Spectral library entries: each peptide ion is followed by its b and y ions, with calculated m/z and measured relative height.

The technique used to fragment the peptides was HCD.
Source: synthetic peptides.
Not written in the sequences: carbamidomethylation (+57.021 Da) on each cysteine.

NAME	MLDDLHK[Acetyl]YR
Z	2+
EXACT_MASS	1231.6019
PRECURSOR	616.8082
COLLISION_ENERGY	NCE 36
Mass|Int.|label
175.12|37|y1
245.13|21|b2
323.18|36|y4++
338.18|23|y2
360.16|5|b3
379.72|17|y5++
437.23|12|y6++
475.19|14|b4
494.75|11|y7++
508.29|57|y3
551.29|22|y8++
645.35|87|y4
758.43|53|y5
873.46|39|y6
988.48|100|y7
1101.57|21|y8

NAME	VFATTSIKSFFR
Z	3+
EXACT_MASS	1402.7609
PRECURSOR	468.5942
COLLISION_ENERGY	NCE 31
Mass|Int.|label
175.12|9|y1
247.14|15|b2
322.19|4|y2
342.70|3|y5++
399.24|2|y6++
442.75|15|y7++
469.26|7|y3
493.28|32|y8++
543.80|38|y9++
556.29|37|y4
579.32|100|y10++
652.85|59|y11++
684.38|50|y5
797.47|20|y6
884.50|32|y7
985.55|24|y8
1086.59|12|y9

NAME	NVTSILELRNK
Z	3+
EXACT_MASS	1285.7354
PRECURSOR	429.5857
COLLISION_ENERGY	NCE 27
Mass|Int.|label
147.11|3|y1
214.12|13|b2
261.16|2|y2
265.67|7|y4++
330.20|3|y5++
386.74|20|y6++
417.26|4|y3
443.28|20|y7++
486.80|35|y8++
530.34|16|y4
537.32|100|y9++
586.85|14|y10++
659.38|25|y5
772.47|36|y6
885.55|9|y7
972.58|3|y8

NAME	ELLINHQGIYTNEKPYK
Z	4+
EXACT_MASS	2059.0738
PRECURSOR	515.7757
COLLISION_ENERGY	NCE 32
Mass|Int.|label
147.11|46|y1
243.13|27|b2
268.17|13|y4++
310.18|11|y2
356.22|4|b3
389.71|6|y6++
407.23|52|y3
440.23|23|y7++
493.25|35|y12+++
521.76|42|y8++
531.27|100|y13+++
535.32|21|y4
568.96|77|y14+++
584.31|5|b15+++
606.66|32|y15+++
606.82|21|y10++
641.84|4|b11++
644.35|5|y16+++
664.37|30|y5
670.85|15|y11++
739.38|24|y12++
763.39|4|b13++
778.41|36|y6
796.40|17|y13++
827.43|5|b14++
852.94|7|y14++
879.46|42|y7
1042.52|19|y8

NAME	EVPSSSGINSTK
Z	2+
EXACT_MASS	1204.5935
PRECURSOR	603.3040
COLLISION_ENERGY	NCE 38
Mass|Int.|label
147.11|13|y1
229.12|9|b2
248.16|12|y2
335.19|23|y3
413.20|2|b4
449.24|44|y4
489.25|15|y10++
562.32|9|y5
619.34|25|y6
706.37|28|y7
757.37|2|b8
793.41|59|y8
880.44|100|y9
977.49|32|y10

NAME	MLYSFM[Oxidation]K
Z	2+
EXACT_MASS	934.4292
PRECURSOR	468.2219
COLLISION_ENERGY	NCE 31
Mass|Int.|label
147.11|9|y1
245.13|44|b2
294.15|44|y2
402.70|1|y6++
408.20|2|b3
441.22|27|y3
528.25|50|y4
691.31|100|y5
804.40|27|y6

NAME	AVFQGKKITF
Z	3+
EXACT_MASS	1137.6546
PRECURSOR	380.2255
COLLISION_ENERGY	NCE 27
Mass|Int.|label
166.09|12|y1
171.11|12|b2
267.13|14|y2
347.22|1|y6++
380.22|2|y3
411.25|16|y7++
484.78|100|y8++
508.31|4|y4
534.32|20|y9++
636.41|2|y5
693.43|26|y6
821.49|5|y7

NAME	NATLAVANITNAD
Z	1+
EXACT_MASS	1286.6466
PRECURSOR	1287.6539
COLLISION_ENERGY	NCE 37
Mass|Int.|label
186.09|100|b2
287.14|66|b3
400.22|41|b4
420.17|4|y4
471.26|63|b5
570.32|20|b6
641.36|9|b7
755.40|6|b8

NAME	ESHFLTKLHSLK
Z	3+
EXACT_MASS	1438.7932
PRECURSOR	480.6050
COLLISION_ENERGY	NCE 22
Mass|Int.|label
147.11|59|y1
217.08|16|b2
299.19|43|y5++
347.23|25|y3
354.14|9|b3
363.24|12|y6++
413.76|9|y7++
470.30|39|y8++
478.76|15|b8++
484.29|47|y4
501.21|13|b4
543.84|95|y9++
597.37|29|y5
612.37|85|y10++
647.35|100|b11++
655.88|13|y11++
715.34|11|b6

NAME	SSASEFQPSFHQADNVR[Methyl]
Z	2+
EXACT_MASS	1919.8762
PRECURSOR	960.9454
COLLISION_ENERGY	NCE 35
Mass|Int.|label
175.07|6|b2
189.13|12|y1
246.11|2|b3
333.14|5|b4
402.25|28|y3
462.18|7|b5
517.27|2|y4
544.27|3|y9++
588.31|11|y5
592.79|17|y10++
609.25|3|b6
716.37|17|y6
853.43|19|y7
1000.50|6|y8
1087.53|13|y9
1184.58|100|y10
1312.64|8|y11
1459.71|6|y12

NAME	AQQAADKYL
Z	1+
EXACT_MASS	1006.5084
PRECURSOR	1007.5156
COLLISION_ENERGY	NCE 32
Mass|Int.|label
200.10|88|b2
328.16|77|b3
399.20|71|b4
423.26|34|y3
470.24|46|b5
538.29|33|y4
585.26|41|b6
609.32|19|y5
680.36|18|y6
713.36|21|b7
876.42|100|b8